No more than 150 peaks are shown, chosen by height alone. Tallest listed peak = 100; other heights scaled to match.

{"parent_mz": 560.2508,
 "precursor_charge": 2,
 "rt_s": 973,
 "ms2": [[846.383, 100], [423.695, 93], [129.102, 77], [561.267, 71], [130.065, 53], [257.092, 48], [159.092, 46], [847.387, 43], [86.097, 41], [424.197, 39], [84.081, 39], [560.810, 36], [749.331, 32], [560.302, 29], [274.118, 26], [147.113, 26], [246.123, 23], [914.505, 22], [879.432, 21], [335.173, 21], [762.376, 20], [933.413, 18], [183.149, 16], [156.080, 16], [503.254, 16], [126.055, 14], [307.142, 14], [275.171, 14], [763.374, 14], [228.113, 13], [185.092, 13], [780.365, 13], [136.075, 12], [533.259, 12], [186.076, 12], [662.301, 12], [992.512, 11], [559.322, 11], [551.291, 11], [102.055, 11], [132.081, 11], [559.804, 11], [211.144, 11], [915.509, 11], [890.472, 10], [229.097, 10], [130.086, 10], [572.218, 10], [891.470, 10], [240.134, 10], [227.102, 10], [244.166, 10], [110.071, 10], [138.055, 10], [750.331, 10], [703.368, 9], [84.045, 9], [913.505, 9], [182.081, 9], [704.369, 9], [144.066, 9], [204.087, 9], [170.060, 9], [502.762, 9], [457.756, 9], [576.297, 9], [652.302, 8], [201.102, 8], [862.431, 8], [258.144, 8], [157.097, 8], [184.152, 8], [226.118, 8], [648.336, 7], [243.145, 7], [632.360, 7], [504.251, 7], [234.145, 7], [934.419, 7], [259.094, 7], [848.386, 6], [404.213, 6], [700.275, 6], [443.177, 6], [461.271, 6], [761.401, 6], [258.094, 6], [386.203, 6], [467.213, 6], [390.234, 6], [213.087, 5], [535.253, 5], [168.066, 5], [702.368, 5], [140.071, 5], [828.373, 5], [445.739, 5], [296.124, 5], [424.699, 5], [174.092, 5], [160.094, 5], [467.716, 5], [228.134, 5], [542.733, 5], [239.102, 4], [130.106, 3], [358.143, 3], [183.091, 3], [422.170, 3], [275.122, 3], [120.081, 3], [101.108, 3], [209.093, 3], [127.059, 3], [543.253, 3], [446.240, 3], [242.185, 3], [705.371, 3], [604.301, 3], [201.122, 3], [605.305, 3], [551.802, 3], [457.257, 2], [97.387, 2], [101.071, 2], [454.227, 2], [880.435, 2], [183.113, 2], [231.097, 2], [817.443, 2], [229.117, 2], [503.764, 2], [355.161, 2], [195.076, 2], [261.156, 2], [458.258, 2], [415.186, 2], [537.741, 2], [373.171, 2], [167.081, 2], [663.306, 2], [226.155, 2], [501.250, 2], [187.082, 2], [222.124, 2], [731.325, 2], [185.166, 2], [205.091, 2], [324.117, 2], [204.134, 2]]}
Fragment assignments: 147.11 (y1 +K) | 275.17 (y2 +Q) | 404.21 (y3 +E) | 533.26 (y4 +E) | 662.30 (y5 +E) | 749.33 (y6 +S) | 846.38 (y7 +P) | 423.70 (y7^2) | 933.41 (y8 +S) | 467.21 (y8^2) | 274.12 (b2 +WS) | 129.10 (y1-18) | 130.09 (y1-17) | 258.14 (y2-17) | 386.20 (y3-18) | 731.33 (y6-18) | 828.37 (y7-18) | 415.19 (y7-17^2) | 246.12 (a2) | 443.18 (PSEE internal) | 572.22 (PSEEE internal) | 700.28 (PSEEEQ internal) | 84.05 (immonium E-18) | 84.08 (immonium K-17) | 101.07 (immonium Q) | 101.11 (immonium K) | 102.06 (immonium E) | 159.09 (immonium W) | 130.11 (y1-18+i) | 160.09 (immonium W+i) | 275.12 (b2+i) | 424.20 (y7^2+i) | 424.70 (y7^2+2i) | 467.72 (y8^2+i) | 663.31 (y5+i) | 750.33 (y6+i) | 847.39 (y7+i) | 848.39 (y7+2i) | 934.42 (y8+i)
First choice: WSPSEEEQK (prob. 99%)
Elemental formula: C48H70N12O19; Monoisotopic mass: 1118.4880 Da; Precursor mass error: -0.9 ppm; Cleavages seen: 8 of 8; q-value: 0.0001; Protein: Inter-alpha-trypsin inhibitor heavy chain H4-like (NEZAVI_LOCUS9453, A0A9P0HD59); Position in protein: 217-225; Order not shown by the fragments: none
Looks chimeric with: EKDVIIDC[Carbamidomethyl]K (2+, m/z 560.29): 307.14 (y2) | 373.17 (b3) | 422.17 (y3) | 535.25 (y4) | 648.34 (y5) | 862.43 (y7)

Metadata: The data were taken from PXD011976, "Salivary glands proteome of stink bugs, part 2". Sample: Nezara viridula. Peptides were generated by digestion with trypsin. Instrument: Q Exactive Plus.